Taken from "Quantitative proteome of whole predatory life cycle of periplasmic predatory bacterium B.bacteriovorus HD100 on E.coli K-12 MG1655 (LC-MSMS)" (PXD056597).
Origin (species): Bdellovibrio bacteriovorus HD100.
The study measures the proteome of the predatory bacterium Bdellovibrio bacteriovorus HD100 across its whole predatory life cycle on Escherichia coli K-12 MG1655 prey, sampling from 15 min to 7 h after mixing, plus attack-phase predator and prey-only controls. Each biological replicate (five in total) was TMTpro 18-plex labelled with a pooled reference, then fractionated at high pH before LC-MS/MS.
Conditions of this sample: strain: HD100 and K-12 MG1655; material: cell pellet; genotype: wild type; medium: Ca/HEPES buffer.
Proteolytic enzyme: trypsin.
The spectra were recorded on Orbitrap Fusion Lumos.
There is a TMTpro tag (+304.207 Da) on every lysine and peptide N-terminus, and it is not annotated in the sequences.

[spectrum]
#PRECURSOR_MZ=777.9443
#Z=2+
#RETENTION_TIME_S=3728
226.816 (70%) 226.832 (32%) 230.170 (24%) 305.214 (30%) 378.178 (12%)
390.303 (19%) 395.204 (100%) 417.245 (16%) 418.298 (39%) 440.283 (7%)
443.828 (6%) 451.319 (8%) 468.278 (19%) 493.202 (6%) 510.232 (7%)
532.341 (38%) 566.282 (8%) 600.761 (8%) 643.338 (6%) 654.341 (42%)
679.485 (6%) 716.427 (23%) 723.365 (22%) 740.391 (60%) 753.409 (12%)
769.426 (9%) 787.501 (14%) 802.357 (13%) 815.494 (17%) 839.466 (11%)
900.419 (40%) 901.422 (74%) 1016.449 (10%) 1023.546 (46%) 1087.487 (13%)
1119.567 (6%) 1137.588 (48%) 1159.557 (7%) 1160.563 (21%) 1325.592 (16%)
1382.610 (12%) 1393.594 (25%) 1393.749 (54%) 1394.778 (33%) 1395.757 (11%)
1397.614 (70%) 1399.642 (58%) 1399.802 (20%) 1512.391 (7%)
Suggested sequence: INPSVPPELER [99%]
Formula: C63[13C]7H116N16[15N]2O21 | Theoretical neutral mass: 1553.8738 Da | Error: +0.2 ppm | Backbone bonds with an ion: 6 of 10 | Protein: Pkn protein (pkn, Q6MIK7) | Protein's organism: Bdellovibrio bacteriovorus | Measured neutral mass: 1553.874 Da
Assigned peaks:
417.245 y3
643.338 y5
740.391 y6
839.466 y7
1023.546 y9
1137.588 y10
418.298 b1
532.341 b2
716.427 b4
815.494 b5
723.365 y6-NH3
390.303 a1
787.501 a5
769.426 precursor-NH3^2
566.282 internal PPELE
305.214 whole tag
Another precursor seems to contribute: YADVGSFDYGR [z=2] - y3 395.204, y4 510.232, b3 654.341, b4 753.409, y8 900.419, b8 1159.557